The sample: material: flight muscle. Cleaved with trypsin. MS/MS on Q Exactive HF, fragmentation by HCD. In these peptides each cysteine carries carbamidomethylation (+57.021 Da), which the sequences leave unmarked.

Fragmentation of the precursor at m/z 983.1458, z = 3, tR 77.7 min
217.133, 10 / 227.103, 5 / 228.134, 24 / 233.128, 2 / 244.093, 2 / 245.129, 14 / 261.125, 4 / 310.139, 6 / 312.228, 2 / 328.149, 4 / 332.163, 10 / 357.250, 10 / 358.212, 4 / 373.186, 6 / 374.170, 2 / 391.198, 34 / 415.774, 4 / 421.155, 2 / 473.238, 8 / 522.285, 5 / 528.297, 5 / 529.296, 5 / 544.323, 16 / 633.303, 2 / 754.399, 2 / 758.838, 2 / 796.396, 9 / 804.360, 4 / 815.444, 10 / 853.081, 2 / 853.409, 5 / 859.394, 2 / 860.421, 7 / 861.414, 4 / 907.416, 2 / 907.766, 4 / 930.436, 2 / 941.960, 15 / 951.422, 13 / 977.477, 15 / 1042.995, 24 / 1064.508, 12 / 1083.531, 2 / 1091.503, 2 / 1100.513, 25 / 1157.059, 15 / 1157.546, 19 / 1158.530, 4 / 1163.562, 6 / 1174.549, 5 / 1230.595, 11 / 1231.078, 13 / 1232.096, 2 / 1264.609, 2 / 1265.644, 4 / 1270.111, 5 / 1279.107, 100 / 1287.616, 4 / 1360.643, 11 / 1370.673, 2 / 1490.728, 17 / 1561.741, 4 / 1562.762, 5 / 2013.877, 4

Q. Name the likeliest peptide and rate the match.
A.
1. VVLTDPEPYCIVAPETVIFCDGDPIK (confidence 90%)
2. NLYPFIDMAYQGFATGDIDRDAQAVR (confidence 5%)

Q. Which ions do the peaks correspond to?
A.
1490.73	y13
977.48	prec-NH3+++
951.42	y8
1064.51	y9
357.25	y3
1163.56	y10
529.30	y5
1174.55	b10
528.30	b5
804.36	y7
1287.62	b11
1561.74	y14
754.40	b7
1264.61	y11
312.23	b3

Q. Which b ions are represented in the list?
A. b3, b5, b7, b10 and b11.

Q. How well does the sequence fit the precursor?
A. Calculation gives m/z 983.1538, hence an error of -8.1 ppm.